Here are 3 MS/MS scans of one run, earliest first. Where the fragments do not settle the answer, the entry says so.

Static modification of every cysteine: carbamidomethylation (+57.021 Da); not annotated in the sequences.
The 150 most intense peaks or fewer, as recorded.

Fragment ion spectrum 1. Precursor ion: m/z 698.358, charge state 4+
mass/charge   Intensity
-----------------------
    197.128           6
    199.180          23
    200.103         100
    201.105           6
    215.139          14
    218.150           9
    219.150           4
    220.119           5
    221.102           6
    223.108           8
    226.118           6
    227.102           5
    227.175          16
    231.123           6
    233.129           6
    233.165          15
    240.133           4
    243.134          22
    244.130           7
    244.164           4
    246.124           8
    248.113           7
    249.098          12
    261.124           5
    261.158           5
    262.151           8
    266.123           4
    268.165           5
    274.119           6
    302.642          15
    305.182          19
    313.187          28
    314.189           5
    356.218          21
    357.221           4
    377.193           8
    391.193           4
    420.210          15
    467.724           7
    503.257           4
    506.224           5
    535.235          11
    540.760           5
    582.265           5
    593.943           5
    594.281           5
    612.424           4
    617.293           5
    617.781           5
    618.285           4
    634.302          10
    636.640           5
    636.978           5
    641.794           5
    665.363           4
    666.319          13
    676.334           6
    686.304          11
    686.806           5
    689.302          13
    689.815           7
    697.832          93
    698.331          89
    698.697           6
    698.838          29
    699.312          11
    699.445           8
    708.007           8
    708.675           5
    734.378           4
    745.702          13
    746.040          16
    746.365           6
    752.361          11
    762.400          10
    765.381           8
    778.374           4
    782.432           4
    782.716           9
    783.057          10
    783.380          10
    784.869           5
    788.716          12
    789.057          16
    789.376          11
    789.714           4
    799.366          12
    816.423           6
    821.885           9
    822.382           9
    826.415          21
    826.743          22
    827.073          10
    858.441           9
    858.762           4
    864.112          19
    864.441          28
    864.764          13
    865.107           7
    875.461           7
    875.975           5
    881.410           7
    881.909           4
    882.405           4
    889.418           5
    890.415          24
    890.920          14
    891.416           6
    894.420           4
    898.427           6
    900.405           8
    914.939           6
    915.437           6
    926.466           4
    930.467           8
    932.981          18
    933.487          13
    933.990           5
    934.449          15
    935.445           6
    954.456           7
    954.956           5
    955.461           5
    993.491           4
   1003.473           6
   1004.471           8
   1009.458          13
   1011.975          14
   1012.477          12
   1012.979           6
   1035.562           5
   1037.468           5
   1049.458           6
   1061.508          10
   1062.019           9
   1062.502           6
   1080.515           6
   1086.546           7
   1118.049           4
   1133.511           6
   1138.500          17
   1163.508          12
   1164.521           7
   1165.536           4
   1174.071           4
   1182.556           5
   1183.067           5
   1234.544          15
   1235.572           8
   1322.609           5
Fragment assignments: 218.150 y2 +AK | 305.182 y3 +S | 420.210 y4 +D | 535.235 y5 +D | 634.302 y6 +V | 762.400 y7 +K | 934.449 y9 +GD | 467.724 y9(2+) | 1049.458 y10 +D | 1163.508 y11 +N | 582.265 y11(2+) | 1234.544 y12 +A | 617.781 y12(2+) | 686.304 y13(2+) +H | 778.374 y15(2+) +AL | 821.885 y16(2+) +S | 890.415 y17(2+) +H | 593.943 y17(3+) | 954.456 y18(2+) +K | 636.640 y18(3+) | 1011.975 y19(2+) +D | 1061.508 y20(2+) +V | 708.007 y20(3+) | 1118.049 y21(2+) +L | 745.702 y21(3+) | 1182.556 y22(2+) +E | 788.716 y22(3+) | 826.415 y23(3+) +L | 864.112 y24(3+) +L | 200.103 b2 +AQ | 313.187 b3 +L | 881.410 y17-H2O(2+) | 1003.473 y19-NH3(2+) | 1174.071 y22-NH3(2+) | 930.467 prec(3+) | 199.180 LL-CO internal | 215.139 LE-CO internal | 227.175 LL internal | 243.134 LE internal | 244.130 DK internal | 356.218 LLE internal | 201.105 b2 iso1 | 314.189 b3 iso1 | 357.221 LLE internal iso1 | 594.281 y17(3+) iso1 | 618.285 y12(2+) iso1 | 636.978 y18(3+) iso1 | 686.806 y13(2+) iso1 | 746.040 y21(3+) iso1 | 789.057 y22(3+) iso1 | 822.382 y16(2+) iso1 | 826.743 y23(3+) iso1 | 827.073 y23(3+) iso2 | 864.441 y24(3+) iso1 | 881.909 y17-H2O(2+) iso1 | 882.405 y17-H2O(2+) iso2 | 890.920 y17(2+) iso1 | 891.416 y17(2+) iso2 | 935.445 y9 iso1 | 954.956 y18(2+) iso1 | 955.461 y18(2+) iso2 | 1012.477 y19(2+) iso1 | 1012.979 y19(2+) iso2 | 1164.521 y11 iso1 | 1183.067 y22(2+) iso1
Possible identities:
- AQLLELVDKHSALHANDGDKVDDSAK via the M+1 peak [very strong]
Share of listed intensity explained: 49% | Observed mass: 2789.403 Da (M+1 peak)

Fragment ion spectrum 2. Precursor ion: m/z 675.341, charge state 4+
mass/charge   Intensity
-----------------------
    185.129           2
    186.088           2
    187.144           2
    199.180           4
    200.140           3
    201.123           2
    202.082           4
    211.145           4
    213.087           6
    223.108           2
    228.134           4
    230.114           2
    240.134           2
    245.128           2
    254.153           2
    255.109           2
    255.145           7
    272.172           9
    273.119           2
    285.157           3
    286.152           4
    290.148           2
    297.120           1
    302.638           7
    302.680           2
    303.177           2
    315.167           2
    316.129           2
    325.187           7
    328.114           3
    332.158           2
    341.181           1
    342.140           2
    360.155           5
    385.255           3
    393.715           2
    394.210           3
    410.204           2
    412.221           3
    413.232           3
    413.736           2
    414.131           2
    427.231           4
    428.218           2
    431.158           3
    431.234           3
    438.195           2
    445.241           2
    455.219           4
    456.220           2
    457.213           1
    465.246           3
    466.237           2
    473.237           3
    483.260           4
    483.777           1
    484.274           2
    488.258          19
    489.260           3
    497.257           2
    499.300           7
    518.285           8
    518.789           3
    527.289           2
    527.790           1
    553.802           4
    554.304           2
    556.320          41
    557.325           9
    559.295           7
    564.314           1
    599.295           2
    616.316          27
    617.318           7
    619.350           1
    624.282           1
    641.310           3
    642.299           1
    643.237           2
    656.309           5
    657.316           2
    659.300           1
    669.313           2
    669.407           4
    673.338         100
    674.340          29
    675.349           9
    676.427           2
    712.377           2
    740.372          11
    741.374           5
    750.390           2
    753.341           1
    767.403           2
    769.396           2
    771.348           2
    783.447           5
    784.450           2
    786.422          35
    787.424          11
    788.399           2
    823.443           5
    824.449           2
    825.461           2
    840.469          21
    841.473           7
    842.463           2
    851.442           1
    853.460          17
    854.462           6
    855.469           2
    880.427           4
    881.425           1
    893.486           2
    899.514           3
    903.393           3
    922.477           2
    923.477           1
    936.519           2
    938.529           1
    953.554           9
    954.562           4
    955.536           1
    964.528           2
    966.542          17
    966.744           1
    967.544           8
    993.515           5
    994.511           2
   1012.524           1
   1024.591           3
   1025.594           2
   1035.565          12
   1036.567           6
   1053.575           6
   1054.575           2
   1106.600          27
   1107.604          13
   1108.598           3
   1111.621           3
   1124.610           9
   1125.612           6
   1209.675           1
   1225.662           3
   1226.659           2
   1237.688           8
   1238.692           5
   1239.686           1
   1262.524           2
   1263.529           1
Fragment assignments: 272.172 y2 +PR | 385.255 y3 +L | 499.300 y4 +N | 556.320 y5 +G | 669.407 y6 +I | 783.447 y7 +N | 840.469 y8 +G | 953.554 y9 +I | 1024.591 y10 +A | 1111.621 y11 +S | 1225.662 y12 +N | 273.119 b3 +GTN | 360.155 b4 +S | 473.237 b5 +L | 903.393 b8 +WED | 1262.524 b11 +PDF | 255.145 y2-NH3 | 823.443 y8-NH3 | 412.221 y8-NH3(2+) | 936.519 y9-NH3 | 255.109 b3-H2O | 342.140 b4-H2O | 641.310 b6-H2O | 245.128 a3 | 332.158 a4 | 445.241 a5 | 285.157 IGN internal | 315.167 NSL internal | 325.187 PLN internal | 328.114 DPD internal | 431.158 WED internal | 557.325 y5 iso1 | 784.450 y7 iso1 | 824.449 y8-NH3 iso1 | 841.473 y8 iso1 | 954.562 y9 iso1 | 1025.594 y10 iso1 | 1226.659 y12 iso1 | 1263.529 b11 iso1
Possible identities:
- GTNSLWEDPDFPLNSAIGNIGNLPR via the M+1 peak [very strong]
Share of listed intensity explained: 25% | Observed mass: 2697.335 Da (M+1 peak)

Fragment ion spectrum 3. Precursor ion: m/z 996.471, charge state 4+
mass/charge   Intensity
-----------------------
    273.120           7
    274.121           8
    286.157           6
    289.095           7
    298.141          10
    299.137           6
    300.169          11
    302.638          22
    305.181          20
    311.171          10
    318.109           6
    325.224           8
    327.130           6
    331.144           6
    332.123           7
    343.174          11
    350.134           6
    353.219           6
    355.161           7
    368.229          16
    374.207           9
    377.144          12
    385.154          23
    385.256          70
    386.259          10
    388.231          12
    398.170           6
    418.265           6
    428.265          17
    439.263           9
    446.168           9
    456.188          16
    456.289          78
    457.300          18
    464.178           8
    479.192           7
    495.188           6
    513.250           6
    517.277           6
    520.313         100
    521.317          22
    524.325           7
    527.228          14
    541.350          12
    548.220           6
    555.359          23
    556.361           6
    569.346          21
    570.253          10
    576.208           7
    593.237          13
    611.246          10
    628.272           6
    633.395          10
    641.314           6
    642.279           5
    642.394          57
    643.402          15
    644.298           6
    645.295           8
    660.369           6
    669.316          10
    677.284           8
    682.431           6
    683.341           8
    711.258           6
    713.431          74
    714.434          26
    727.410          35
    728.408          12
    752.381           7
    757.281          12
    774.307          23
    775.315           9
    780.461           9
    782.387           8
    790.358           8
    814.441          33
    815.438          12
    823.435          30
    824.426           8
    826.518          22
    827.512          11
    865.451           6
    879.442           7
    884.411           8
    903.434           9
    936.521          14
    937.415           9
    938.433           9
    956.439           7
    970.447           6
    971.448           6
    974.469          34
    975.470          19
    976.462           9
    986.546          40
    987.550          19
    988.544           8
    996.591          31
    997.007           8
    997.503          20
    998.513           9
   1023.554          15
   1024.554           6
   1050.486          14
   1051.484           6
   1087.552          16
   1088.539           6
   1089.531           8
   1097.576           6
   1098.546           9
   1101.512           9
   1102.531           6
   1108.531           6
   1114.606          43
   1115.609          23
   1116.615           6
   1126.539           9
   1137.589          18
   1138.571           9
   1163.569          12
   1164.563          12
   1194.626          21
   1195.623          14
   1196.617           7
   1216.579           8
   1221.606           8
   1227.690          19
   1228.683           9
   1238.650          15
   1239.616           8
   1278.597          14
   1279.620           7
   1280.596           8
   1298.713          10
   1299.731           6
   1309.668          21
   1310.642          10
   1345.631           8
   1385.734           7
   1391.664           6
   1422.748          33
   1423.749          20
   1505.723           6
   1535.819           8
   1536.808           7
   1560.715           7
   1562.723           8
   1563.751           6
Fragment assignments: 385.256 y3 +PLR | 456.289 y4 +A | 555.359 y5 +V | 642.394 y6 +S | 713.431 y7 +A | 826.518 y8 +I | 986.546 y9 +C | 1114.606 y10 +Q | 1227.690 y11 +I | 1298.713 y12 +A | 1385.734 y13 +S | 1505.723 y28(2+) | 377.144 b3 +NFD | 464.178 b4 +S | 611.246 b5 +F | 774.307 b6 +Y | 970.447 b8 +PV | 1126.539 b10 +GV | 368.229 y3-NH3 | 439.263 y4-NH3 | 1097.576 y10-NH3 | 1310.642 y24-NH3(2+) | 446.168 b4-H2O | 593.237 b5-H2O | 757.281 b6-NH3 | 1108.531 b10-H2O | 273.120 GNT internal | 331.144 CGL internal | 332.123 FDS-H2O internal | 350.134 FDS internal | 353.219 PVGV internal | 398.170 SFY internal | 513.250 PVGVC internal | 386.259 y3 iso1 | 556.361 y5 iso1 | 643.402 y6 iso1 | 714.434 y7 iso1 | 775.315 b6 iso1 | 971.448 b8 iso1 | 987.550 y9 iso1 | 1115.609 y10 iso1 | 1116.615 y10 iso2 | 1228.683 y11 iso1
Possible identities:
- NFDSFYPVGVCGLSNLGNTCFMNSAIQCIASVAPLR via the M+3 peak [weak]
- NFDSFYPVGVCGLSN(deam)LGNTCFMNSAIQCIASVAPLR via the M+2 peak [very weak]
- NFDSFYPVGVCGLSNLGN(deam)TCFMNSAIQCIASVAPLR via the M+2 peak [very weak]
- NFDSFYPVGVCGLSNLGNTCFMN(deam)SAIQCIASVAPLR via the M+2 peak [very weak]
A deamidated peptide is hard to tell from a heavier isotope of the unmodified one.
Observed mass: 3981.855 Da (M+3 peak)

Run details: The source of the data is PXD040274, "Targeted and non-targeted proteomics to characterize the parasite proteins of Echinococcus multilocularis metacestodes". Organism of origin: Echinococcus multilocularis. The protease here was trypsin. The spectra were recorded with HCD fragmentation.